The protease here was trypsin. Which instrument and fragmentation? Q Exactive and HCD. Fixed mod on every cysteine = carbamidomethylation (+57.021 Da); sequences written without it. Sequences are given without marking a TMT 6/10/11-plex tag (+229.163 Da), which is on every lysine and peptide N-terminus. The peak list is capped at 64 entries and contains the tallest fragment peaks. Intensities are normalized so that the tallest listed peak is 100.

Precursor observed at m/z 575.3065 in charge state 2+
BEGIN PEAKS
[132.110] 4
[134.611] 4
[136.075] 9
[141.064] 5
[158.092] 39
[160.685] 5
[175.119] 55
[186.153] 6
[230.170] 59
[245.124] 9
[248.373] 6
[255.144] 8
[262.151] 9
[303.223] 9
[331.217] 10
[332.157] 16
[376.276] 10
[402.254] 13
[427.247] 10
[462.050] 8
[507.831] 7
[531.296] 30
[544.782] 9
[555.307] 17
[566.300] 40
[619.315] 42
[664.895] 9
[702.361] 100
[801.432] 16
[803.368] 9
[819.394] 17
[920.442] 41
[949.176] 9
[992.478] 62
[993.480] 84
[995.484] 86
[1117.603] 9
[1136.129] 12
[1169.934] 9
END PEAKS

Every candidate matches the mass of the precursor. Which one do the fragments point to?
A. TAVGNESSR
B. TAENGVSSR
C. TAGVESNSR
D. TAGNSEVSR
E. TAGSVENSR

It's B: TAENGVSSR.

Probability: 99%
Matched peaks: y1 +R = 175.12, y2 +S = 262.15, y6 = 619.32, y8 +AE = 819.39, b1 +T = 331.22, b2 +A = 402.25, b3 +E = 531.30, b5 +NG = 702.36, b6 +V = 801.43, y1-NH3 = 158.09, y2-NH3 = 245.12, y3-NH3 = 332.16, a1 = 303.22, precursor-H2O^2 = 566.30, tag ion = 230.17